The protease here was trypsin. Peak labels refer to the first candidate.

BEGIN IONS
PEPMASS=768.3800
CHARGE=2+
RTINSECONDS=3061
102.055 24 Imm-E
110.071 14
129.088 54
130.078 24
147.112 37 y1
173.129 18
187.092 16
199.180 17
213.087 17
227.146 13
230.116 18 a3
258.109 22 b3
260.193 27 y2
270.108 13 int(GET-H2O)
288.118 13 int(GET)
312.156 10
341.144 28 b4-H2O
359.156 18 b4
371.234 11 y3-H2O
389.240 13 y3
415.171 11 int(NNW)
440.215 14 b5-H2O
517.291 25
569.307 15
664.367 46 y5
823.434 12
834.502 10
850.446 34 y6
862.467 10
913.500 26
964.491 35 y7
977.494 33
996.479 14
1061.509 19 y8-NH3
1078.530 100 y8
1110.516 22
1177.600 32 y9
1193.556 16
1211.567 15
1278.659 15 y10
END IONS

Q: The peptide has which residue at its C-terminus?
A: Lysine, written K.

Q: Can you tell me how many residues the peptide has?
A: It has 13 residues.

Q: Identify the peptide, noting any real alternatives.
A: AGETVNNWFQELK (confidence 99%)

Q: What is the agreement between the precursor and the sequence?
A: Theoretical m/z 768.3781; mass error +2.5 ppm.